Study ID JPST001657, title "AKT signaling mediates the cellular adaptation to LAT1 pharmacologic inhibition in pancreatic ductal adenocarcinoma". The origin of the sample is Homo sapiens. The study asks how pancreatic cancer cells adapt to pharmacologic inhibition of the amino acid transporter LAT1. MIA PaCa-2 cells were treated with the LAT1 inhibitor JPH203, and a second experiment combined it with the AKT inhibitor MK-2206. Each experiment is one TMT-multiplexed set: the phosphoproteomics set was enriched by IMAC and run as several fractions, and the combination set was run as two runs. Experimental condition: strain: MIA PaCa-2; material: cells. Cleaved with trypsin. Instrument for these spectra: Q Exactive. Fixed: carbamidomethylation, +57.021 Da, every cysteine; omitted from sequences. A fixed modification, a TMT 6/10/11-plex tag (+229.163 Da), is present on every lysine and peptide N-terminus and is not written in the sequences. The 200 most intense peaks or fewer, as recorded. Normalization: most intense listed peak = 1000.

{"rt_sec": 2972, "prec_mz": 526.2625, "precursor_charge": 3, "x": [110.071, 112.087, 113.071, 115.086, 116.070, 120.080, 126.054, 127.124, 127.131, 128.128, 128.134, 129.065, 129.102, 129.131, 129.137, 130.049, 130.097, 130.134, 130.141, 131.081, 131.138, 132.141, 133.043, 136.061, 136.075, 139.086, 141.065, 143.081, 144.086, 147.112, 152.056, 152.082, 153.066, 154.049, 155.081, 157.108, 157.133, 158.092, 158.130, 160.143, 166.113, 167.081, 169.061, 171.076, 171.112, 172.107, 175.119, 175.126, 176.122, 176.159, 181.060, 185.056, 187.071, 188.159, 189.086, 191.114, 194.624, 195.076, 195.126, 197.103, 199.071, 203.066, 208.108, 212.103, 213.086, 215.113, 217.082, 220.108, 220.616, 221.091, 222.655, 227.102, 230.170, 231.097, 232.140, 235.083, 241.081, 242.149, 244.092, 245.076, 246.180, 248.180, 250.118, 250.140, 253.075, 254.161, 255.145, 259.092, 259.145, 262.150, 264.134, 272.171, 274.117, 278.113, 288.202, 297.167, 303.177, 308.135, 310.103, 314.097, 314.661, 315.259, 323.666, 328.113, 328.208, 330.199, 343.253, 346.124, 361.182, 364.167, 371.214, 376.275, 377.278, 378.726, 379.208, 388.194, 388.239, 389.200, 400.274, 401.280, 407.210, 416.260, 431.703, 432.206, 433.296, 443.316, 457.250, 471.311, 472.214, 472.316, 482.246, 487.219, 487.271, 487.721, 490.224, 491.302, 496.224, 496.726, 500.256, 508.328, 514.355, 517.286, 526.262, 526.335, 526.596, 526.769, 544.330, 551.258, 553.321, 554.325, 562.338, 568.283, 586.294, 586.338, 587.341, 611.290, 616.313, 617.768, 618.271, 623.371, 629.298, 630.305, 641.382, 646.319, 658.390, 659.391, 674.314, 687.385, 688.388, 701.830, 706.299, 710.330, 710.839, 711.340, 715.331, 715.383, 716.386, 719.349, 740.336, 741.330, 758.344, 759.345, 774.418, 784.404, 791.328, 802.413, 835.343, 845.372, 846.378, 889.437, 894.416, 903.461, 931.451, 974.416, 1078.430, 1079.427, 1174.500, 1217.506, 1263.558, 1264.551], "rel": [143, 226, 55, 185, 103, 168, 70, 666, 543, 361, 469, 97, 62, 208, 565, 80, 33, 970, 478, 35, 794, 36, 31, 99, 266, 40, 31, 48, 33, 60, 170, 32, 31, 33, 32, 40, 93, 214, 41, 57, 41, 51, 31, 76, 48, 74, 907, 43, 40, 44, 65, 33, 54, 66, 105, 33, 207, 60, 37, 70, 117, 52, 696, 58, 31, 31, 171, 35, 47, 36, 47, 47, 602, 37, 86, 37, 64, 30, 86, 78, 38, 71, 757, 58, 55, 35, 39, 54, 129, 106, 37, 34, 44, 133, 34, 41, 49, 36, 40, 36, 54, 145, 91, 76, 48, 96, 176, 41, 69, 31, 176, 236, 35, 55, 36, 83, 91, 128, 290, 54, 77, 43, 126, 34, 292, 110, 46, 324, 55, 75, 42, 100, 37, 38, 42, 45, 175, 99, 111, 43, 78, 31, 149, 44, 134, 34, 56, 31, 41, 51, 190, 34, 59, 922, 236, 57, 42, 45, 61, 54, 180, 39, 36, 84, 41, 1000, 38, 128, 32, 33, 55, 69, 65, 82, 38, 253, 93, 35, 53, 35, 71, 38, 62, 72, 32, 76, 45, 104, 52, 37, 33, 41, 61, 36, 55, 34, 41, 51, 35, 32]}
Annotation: 175.119 y1, 166.113 y2++, 388.239 y3, 194.624 y3++, 517.286 y4, 259.145 y4++, 646.319 y5, 323.666 y5++, 431.703 y7++, 496.224 y8++, 617.768 y11++, 343.253 b1, 400.274 b2, 471.311 b3, 586.338 b4, 715.383 b5, 802.413 b6, 931.451 b7, 701.830 b11++, 157.108 y1-H2O, 158.092 y1-NH3, 371.214 y3-NH3, 500.256 y4-NH3, 250.140 y4-H2O++, 629.298 y5-NH3, 314.661 y5-H2O++, 758.344 y6-NH3, 845.372 y7-NH3, 974.416 y8-NH3, 487.219 y8-H2O++, 1217.506 y11-NH3, 784.404 b6-H2O, 315.259 a1, 443.316 a3, 687.385 a5, 774.418 a6, 903.461 a7, 526.262 prec+++, 244.092 GAD internal, 328.113 ESE-H2O internal, 346.124 ESE internal, 472.214 EEGR internal, 112.087 Imm-R-NH3, 230.170 whole tag, 127.124 tag reporter, 127.131 tag reporter, 128.128 tag reporter, 128.134 tag reporter, 129.131 tag reporter, 129.137 tag reporter, 130.134 tag reporter, 130.141 tag reporter, 131.138 tag reporter, 132.141 tag reporter isotope, 176.122 y1 isotope, 195.126 y3++ isotope, 401.280 b2 isotope, 432.206 y7++ isotope, 472.316 b3 isotope, 487.721 y8-H2O++ isotope, 496.726 y8++ isotope, 526.596 prec+++ isotope, 587.341 b4 isotope, 618.271 y11++ isotope, 630.305 y5-NH3 isotope, 688.388 a5 isotope, 716.386 b5 isotope, 759.345 y6-NH3 isotope, 846.378 y7-NH3 isotope
Proposed sequence: LGADESEEEGRR (confidence 99%)
Modified residues: only the fixed ones; Chemical formula: C60[13C]4H106N19[15N]O26; Calculated mass: 1575.7692 Da; Error: -2.2 ppm; Bond coverage: 11 of 11; Protein: Nardilysin (NRDC, O43847); Species: Homo sapiens; Order taken from the database: none